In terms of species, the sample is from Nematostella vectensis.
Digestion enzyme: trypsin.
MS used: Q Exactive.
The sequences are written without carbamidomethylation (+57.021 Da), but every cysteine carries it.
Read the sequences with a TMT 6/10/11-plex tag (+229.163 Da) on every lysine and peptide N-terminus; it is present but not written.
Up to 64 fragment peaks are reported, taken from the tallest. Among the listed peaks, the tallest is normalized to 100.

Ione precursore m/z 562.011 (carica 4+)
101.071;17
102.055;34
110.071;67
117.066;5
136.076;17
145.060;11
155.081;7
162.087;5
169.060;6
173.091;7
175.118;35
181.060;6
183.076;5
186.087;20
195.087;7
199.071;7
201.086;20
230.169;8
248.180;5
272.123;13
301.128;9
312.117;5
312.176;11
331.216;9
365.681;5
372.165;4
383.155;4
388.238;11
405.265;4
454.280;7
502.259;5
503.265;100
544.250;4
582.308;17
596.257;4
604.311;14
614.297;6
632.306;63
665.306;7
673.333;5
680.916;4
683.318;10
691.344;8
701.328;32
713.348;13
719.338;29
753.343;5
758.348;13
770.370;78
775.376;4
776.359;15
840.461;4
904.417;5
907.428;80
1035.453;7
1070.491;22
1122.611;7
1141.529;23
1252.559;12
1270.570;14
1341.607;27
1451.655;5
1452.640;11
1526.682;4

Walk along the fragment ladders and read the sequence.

Precursor neutral mass is 2244.015 Da (m/z 562.011, charge state 4+).

y ladder from the C-terminus, baseline water + proton = 19.018:
y1 175.118: +156.100 = R
y2 312.176: +137.058 = H
y(n) 582.308: +270.132 = perhaps N + R (order unknown)
y(n) 713.348: +131.040 = M
y(n) 770.370: +57.022 = G
y(n) 907.428: +137.058 = H
y(n) 1070.491: +163.063 = Y
y(n) 1141.529: +71.038 = A
y(n) 1270.570: +129.041 = E
y(n) 1341.607: +71.037 = A
y(n) 1526.682: +185.075 = perhaps A + N, or G + Q (order unknown)
From: last y ion; to: whole peptide (MH+); difference: 718.34 = an unassigned stretch

b series, N-terminal residue first, counted from a proton (1.007):
b1 331.216: +330.209 = T with the terminal +229.16
b2 388.238: +57.022 = G
b3 503.265: +115.027 = D
b4 632.306: +129.041 = E
b5 719.338: +87.032 = S
b6 776.359: +57.021 = G
b7 904.417: +128.058 = Q

Partial sequence: TGDESGQAEAYHGM{270.132}HR.

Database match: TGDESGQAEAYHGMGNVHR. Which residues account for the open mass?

The gap of 270.132 is GNV, calculated 270.133.
Calculated mass 2244.018 Da; observed 2244.015 Da.

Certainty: 99%
Fragment matches: 503.265 (b3), 907.428 (y8), 770.370 (y7), 110.071 (imm(H)), 632.306 (b4), 175.118 (y1), 102.055 (imm(E)), 701.328 (b5-H2O), 719.338 (b5), 1341.607 (y12), 1141.529 (y10), 1070.491 (y9), 201.086 (int AE), 186.087 (int GQ), 136.076 (imm(Y)), 582.308 (y5), 101.071 (imm(Q)), 776.359 (b6), 604.311 (a4), 1270.570 (y11), 758.348 (b6-H2O), 713.348 (y6), 272.123 (int AEA), 1252.559 (y11-H2O), 388.238 (b2), 145.060 (int SG), 312.176 (y2), 1452.640 (y13-NH3), 301.128 (int YH), 331.216 (b1), 230.169 (cleaved tag), 691.344 (a5), 195.087 (int HG), 173.091 (int AE-CO), 614.297 (b4-H2O), 1451.655 (y13-H2O), 753.343 (y7-NH3), 183.076 (int AE-H2O), 904.417 (b7), 117.066 (int SG-CO), 1526.682 (y14), 372.165 (int AYH)